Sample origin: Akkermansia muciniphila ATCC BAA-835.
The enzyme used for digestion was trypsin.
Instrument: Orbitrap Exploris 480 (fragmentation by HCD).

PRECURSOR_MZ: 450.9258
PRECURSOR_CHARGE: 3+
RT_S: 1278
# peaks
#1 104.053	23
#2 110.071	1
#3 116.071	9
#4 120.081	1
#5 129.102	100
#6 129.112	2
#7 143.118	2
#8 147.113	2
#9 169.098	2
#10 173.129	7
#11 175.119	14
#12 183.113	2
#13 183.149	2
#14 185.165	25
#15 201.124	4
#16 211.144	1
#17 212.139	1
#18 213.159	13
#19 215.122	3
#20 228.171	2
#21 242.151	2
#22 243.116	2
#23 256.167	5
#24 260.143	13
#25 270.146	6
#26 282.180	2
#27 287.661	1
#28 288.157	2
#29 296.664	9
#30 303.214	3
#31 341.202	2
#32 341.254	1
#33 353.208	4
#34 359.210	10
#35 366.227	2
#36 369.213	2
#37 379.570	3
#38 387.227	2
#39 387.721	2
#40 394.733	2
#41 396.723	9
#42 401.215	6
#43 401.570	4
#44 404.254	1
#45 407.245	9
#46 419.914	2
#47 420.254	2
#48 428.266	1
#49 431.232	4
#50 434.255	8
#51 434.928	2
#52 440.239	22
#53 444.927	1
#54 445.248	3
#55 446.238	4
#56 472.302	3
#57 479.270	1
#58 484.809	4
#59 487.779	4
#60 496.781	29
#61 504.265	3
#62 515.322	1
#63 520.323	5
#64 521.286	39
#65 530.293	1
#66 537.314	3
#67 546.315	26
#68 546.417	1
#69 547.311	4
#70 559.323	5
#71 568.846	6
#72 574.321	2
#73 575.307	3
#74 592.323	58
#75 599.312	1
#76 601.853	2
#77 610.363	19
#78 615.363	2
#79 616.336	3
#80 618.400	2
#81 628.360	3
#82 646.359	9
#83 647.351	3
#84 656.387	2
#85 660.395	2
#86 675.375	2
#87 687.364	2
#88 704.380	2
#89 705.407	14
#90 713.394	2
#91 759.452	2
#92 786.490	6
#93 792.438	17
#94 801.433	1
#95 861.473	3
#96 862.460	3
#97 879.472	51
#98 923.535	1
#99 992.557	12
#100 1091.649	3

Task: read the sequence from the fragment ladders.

Charge 3+ and m/z 450.9258 put the neutral mass of the precursor at 1349.756 Da.

Series: y; read from: C-terminus; start: water plus a proton (19.018):
y1 175.119: +156.101 = R
y2 303.214: +128.095 = K
y3 434.255: +131.041 = M
y4 521.286: +87.031 = S
y5 592.323: +71.037 = A
y6 705.407: +113.084 = L/I
y7 792.438: +87.031 = S
y8 879.472: +87.034 = S
y9 992.557: +113.085 = L/I
Mass difference, last y ion to MH+: 358.21 = a stretch of undetermined residues

b fragments, read from the N-terminus, starting with one proton (1.007):
b2 260.143: +259.136 = a gap that could be K + M
b3 359.210: +99.067 = V
b5 559.323: +200.113 = a gap that could be L/I + S, or T + V
b6 646.359: +87.036 = S

Sequence with mass gaps: [259.136 Da]VLSSLASMKR. L stands for leucine or isoleucine, which have the same mass.

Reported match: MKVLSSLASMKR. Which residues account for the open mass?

259.136 Da is MK, whose residues add up to 259.135.
The whole peptide comes to 1349.752 Da, against 1349.756 measured.

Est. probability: 0.99
Marked peaks: {"Imm-M": 104.053, "Imm-R": 129.112, "internal LS-28": 173.129, "y1": 175.119, "internal LS-18": 183.113, "internal VL-28": 185.165, "internal LS": 201.124, "internal VL": 213.159, "internal KV": 228.171, "b2-17": 243.116, "b2": 260.143, "internal LSS-18": 270.146, "y5-18(2+)": 287.661, "internal LSS": 288.157, "y5(2+)": 296.664, "y2": 303.214, "b3-18": 341.202, "internal KVL": 341.254, "y6(2+)": 353.208, "b3": 359.210, "y7-18(2+)": 387.721, "y7(2+)": 396.723, "y11(3+)": 407.245, "y8-18(2+)": 431.232, "y3": 434.255, "y8(2+)": 440.239, "precursor-17(3+)": 445.248, "y9-18(2+)": 487.779, "y9(2+)": 496.781, "y4-17": 504.265, "y4": 521.286, "y10-18(2+)": 537.314, "y10(2+)": 546.315, "b5": 559.323, "y5": 592.323, "y11-17(2+)": 601.853, "y11(2+)": 610.363, "b6": 646.359, "y6": 705.407, "y7": 792.438, "y8": 879.472, "y9": 992.557}